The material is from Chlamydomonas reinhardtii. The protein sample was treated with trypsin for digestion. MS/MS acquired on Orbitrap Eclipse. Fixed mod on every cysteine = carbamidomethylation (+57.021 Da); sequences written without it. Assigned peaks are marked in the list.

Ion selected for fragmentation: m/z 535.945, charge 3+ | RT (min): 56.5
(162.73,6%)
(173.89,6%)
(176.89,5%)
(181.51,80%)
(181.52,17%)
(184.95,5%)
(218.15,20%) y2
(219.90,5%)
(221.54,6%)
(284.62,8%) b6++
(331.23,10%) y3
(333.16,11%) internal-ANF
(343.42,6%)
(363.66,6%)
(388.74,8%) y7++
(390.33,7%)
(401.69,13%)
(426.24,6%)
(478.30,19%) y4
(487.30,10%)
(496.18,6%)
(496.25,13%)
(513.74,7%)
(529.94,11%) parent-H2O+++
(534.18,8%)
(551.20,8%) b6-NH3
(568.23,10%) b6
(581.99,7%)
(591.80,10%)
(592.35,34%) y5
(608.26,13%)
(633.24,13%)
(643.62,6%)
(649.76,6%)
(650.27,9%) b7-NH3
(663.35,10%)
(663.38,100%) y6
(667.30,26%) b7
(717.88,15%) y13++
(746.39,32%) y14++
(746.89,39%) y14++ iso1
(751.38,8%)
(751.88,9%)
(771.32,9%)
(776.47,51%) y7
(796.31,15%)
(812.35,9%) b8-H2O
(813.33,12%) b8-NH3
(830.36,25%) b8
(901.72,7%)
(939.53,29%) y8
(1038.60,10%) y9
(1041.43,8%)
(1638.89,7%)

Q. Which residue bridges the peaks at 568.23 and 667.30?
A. A gap of 99.07 fits valine (V), residue mass 99.07.

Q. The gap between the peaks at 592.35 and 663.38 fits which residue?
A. Peak-to-peak difference 71.03; matches alanine (A), residue mass 71.04.

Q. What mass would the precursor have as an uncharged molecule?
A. With 1.00728 as the proton mass, (m/z − 1.00728) × 3 = 1604.813 Da.

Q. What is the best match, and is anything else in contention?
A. NGGAHMVYLANFLAK
Probability correct: 99%
Next best: none

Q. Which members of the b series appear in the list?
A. b6, b7 and b8.